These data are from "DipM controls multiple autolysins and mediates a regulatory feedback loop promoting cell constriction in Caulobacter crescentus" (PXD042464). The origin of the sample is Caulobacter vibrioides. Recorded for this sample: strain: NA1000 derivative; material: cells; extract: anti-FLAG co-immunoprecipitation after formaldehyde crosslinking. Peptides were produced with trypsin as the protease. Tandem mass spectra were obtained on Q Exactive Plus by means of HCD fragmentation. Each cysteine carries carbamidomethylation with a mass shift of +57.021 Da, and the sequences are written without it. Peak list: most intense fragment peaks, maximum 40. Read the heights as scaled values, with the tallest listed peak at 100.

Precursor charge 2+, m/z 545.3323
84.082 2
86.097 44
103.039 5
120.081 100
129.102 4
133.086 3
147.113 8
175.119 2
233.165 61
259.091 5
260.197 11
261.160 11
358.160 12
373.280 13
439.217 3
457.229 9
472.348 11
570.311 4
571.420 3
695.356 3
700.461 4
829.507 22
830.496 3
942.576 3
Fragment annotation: 147.113 [y1 +K], 260.197 [y2 +L], 373.280 [y3 +L], 472.348 [y4 +V], 571.420 [y5 +V], 700.461 [y6 +E], 829.507 [y7 +E], 942.576 [y8 +L], 261.160 [b2 +FL], 129.102 [y1-H2O], 233.165 [a2], 259.091 [int(EE)], 358.160 [int(EEV)], 457.229 [int(EEVV)], 84.082 [imm. K-NH3], 86.097 [imm. L/I], 120.081 [imm. F]
Candidate sequences: {"FLEEVVLLK": 0.99}
Modifications: none; Calculated mass: 1088.6481 Da; Explained intensity: 93%; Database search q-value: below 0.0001; From protein: Elongation factor Ts (tsf, B8GWS2); Organism: Caulobacter vibrioides; Observed mass: 1088.650 Da